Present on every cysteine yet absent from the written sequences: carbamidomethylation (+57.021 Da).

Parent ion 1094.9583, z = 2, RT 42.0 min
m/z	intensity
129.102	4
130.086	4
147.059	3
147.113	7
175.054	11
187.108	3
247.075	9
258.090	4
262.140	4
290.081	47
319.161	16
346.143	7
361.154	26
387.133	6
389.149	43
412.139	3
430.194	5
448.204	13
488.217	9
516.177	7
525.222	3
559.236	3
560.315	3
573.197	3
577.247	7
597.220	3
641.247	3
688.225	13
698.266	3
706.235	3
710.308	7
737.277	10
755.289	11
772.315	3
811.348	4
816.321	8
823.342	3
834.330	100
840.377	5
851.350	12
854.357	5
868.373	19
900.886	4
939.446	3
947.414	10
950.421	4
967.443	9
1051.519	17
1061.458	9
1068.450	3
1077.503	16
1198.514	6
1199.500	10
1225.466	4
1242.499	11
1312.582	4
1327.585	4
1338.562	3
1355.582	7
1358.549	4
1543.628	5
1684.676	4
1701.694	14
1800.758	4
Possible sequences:
1) (+43.01)-MDVVGTGQCHNIPCEEGDK [99%]
Modified residues: carbamylation on the N-terminus
Calculated mass: 2187.8983 Da
Intensity explained: 76%
Bonds covered: 16 of 18
Measured neutral mass: 2187.902 Da
Peak annotations:
y1-H2O	129.102
y1-NH3	130.086
a1	147.059
y1	147.113
b1	175.054
internal-PC	258.090
y2	262.140
b2	290.081
y3	319.161
a3	361.154
internal-PCE	387.133
b3	389.149
internal-CHN	412.139
y4-H2O	430.194
y4	448.204
b4	488.217
internal-PCEE	516.177
internal-CHNI	525.222
y5-H2O	559.236
internal-PCEEG	573.197
y5	577.247
internal-PCEEGD	688.225
y6	737.277
y13++	772.315
y7-H2O	816.321
y7	834.330
y15++	851.350
y16++	900.886
y8	947.414
y17++	950.421
y9	1061.458
y10	1198.514
b11-NH3	1225.466
b11	1242.499
a12	1327.585
b12-NH3	1338.562
b12	1355.582
y11	1358.549
y13	1543.628
y15-NH3	1684.676
y15	1701.694
y16	1800.758

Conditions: Origin (species): Homo sapiens. Conditions of this sample: clinical group: histologically normal; time: adult; material: CD4+ T cells; extract: basic reversed-phase peptide fractionation; method: basic reversed-phase fractionation, LTQ Orbitrap Elite; fraction: 21. The proteins underwent trypsin digestion. Fragmentation | HCD.